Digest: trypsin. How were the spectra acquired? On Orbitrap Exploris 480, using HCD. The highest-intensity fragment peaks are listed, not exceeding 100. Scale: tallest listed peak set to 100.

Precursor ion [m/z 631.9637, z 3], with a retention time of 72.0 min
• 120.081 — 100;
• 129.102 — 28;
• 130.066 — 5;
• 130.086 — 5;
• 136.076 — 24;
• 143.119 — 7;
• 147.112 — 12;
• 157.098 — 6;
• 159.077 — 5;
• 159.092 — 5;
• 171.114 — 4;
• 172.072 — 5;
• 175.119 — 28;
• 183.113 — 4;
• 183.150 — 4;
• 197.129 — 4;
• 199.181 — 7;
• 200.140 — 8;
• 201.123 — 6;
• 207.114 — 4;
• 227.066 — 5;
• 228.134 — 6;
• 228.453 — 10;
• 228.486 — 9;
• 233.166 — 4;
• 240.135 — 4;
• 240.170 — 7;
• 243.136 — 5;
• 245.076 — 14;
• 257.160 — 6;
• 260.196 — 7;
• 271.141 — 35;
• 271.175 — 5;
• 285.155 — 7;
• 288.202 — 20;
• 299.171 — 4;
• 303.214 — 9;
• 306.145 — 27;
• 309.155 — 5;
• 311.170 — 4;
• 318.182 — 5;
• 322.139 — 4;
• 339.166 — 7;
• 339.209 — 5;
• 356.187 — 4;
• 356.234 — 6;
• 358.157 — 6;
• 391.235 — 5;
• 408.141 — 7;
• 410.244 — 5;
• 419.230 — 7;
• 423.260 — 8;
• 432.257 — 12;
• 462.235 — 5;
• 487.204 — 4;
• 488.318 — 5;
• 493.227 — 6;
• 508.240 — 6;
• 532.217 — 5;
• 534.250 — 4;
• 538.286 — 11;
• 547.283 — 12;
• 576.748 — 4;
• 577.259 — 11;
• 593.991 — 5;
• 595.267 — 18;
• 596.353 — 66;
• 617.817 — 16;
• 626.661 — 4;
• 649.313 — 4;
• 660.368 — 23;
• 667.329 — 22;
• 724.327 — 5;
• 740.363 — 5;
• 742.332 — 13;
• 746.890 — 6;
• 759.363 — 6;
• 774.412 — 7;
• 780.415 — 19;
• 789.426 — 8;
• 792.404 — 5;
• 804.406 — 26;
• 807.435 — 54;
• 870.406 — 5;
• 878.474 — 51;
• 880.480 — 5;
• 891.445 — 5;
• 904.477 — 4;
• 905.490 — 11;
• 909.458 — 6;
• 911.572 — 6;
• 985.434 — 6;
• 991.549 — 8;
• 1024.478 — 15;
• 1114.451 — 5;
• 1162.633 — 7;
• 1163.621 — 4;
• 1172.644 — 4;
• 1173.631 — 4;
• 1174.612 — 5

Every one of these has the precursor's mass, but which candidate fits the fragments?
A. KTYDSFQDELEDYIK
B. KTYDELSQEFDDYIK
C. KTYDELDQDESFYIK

A; KTYDSFQDELEDYIK. Matched fragment ions of the b and y series: 14 for A, 5 for B and 4 for C.

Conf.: high
Ions assigned:
| m/z | ion |
|---|---|
| 120.081 | imm F |
| 129.102 | y1-H2O |
| 130.086 | y1-NH3 |
| 136.076 | imm Y |
| 147.112 | y1 |
| 260.196 | y2 |
| 408.141 | int EDY |
| 423.260 | y3 |
| 487.204 | int DELE |
| 508.240 | b4 |
| 538.286 | y4 |
| 577.259 | b5-H2O |
| 595.267 | b5 |
| 649.313 | y5-H2O |
| 667.329 | y5 |
| 724.327 | b6-H2O |
| 742.332 | b6 |
| 780.415 | y6 |
| 870.406 | b7 |
| 891.445 | y7-H2O |
| 909.458 | y7 |
| 985.434 | b8 |
| 1024.478 | y8 |
| 1114.451 | b9 |